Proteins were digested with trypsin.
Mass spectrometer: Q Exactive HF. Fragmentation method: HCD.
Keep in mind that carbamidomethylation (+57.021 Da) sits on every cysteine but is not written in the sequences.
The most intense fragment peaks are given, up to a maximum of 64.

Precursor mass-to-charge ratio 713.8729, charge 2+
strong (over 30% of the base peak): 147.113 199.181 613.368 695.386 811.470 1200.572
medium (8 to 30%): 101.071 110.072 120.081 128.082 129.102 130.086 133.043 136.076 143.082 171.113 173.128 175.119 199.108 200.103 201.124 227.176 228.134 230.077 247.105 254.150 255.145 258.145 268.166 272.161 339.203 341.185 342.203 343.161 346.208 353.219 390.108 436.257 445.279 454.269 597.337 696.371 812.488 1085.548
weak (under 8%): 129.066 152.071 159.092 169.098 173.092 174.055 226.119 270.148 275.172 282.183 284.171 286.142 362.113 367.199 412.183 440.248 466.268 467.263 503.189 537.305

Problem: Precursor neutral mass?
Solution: Neutral mass = 2 × (m/z − 1.00728) = 1425.731 Da.

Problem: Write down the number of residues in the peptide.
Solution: Number of residues: 14.

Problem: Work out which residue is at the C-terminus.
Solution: Residue: lysine (K).

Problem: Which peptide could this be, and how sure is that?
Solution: LIDGGCPTPAVAQK [high, 99%]

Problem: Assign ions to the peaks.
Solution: 101.071 [immonium Q] | 129.102 [y1-H2O] | 130.086 [y1-NH3] | 133.043 [immonium C(cam)] | 147.113 [y1] | 199.181 [a2] | 227.176 [b2] | 230.077 [internal DGG] | 258.145 [y2-NH3] | 268.166 [internal PAV] | 270.148 [internal TPA] | 275.172 [y2] | 286.142 [internal IDG] | 339.203 [internal PAVA] | 342.203 [b3] | 343.161 [internal IDGG] | 346.208 [y3] | 367.199 [internal PTPA] | 390.108 [internal DGGC] | 445.279 [y4] | 466.268 [internal PTPAV] | 467.263 [internal PAVAQ] | 537.305 [internal PTPAVA] | 613.368 [y6] | 811.470 [y8] | 1085.548 [y11] | 1200.572 [y12]

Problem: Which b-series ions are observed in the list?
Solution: b2 and b3.

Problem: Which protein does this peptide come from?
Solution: NOmpA Homolog (Drosophila nompA: no mechanoreceptor potential A) (noah-1, Q8T3B7, Caenorhabditis elegans), residues 873 to 886.

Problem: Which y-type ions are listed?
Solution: y1, y2, y3, y4, y6, y8, y11 and y12.